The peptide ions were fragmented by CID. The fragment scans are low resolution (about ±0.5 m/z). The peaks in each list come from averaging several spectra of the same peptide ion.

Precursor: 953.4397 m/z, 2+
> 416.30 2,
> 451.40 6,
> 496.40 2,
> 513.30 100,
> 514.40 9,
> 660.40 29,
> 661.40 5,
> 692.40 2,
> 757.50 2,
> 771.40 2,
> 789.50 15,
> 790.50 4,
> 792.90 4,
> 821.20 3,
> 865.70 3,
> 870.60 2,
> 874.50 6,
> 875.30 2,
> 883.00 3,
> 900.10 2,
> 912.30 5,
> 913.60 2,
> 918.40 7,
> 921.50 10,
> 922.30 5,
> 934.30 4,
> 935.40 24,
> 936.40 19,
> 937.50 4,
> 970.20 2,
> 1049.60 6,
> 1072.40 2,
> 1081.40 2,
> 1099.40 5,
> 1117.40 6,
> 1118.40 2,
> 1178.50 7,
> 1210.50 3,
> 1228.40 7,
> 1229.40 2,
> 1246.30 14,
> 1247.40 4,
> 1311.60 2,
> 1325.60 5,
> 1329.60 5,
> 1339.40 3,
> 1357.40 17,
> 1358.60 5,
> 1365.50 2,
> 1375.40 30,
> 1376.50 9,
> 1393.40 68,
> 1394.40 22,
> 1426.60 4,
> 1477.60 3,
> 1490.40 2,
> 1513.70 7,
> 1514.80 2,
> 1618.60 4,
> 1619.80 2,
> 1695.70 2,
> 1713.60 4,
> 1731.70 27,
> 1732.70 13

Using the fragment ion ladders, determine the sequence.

The neutral mass is 1904.865 Da for the 2+ precursor at m/z 953.4397.

Reading the y ions from the C-terminus, with water plus a proton (19.018) as the start:
y(n) 416.30: +397.28 = an unresolved gap
y(n) 513.30: +97.00 = P
y(n) 660.40: +147.10 = F
y(n) 789.50: +129.10 = E
y(n) 936.40: +146.90 = a gap consistent with F, or M(+15.99)
y(n) 1049.60: +113.20 = L/I
y(n) 1178.50: +128.90 = E
y(n) 1325.60: +147.10 = a gap consistent with F, or M(+15.99)
y(n) 1426.60: +101.00 = T
y(n) 1513.70: +87.10 = S
MH+ exceeds the last y ion by 392.17, corresponding to an unresolved gap

b series, read from the N-terminus, beginning at a proton (1.007):
b(n) 1117.40: +1116.39 = an unresolved gap
b(n) 1246.30: +128.90 = E
b(n) 1393.40: +147.10 = F
b(n) 1618.60: +225.20 = a mass that would fit K/Q + P
b(n) 1731.70: +113.10 = L/I
Subtracting water and the last b ion from MH+: 156.16 = R

b 1618.60 plus y 416.30 differs from the neutral mass plus two protons by 128.02 = K/Q

What the steps support is [gap 392.17]ST[gap 147.10]EL[gap 146.90]EFP(K/Q)LR; they leave the rest open. Mass does not tell L from I, so L stands for either.

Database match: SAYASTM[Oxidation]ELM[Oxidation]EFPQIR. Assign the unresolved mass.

- SAYA: calculated 392.170, observed 392.17
- M[Oxidation]: calculated 147.035, observed 147.10
- M[Oxidation]: calculated 147.035, observed 146.90
The peptide's calculated mass is 1904.865 Da.

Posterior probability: 0.99
Fragment annotation:
- 513.30: y4
- 1393.40: b12
- 1375.40: b12-H2O
- 660.40: y5
- 1731.70: b15
- 1394.40: b12 13C
- 936.40: y7
- 789.50: y6
- 1246.30: b11
- 1732.70: b15 13C
- 1376.50: b12-H2O 13C
- 514.40: y4 13C
- 1178.50: y9
- 1228.40: b11-H2O
- 918.40: y7-H2O
- 1513.70: y12
- 1117.40: b10
- 1049.60: y8
- 874.50: y14++
- 1099.40: b10-H2O
- 1325.60: y10
- 661.40: y5 13C
- 937.50: y7 13C
- 1247.40: b11 13C
- 792.90: y13++
- 1426.60: y11
- 1618.60: b14
- 790.50: y6 13C
- 1365.50: a12
- 1514.80: y12 13C
- 757.50: y12++
- 1229.40: b11-H2O 13C
- 1118.40: b10 13C
- 416.30: y3
- 771.40: y6-H2O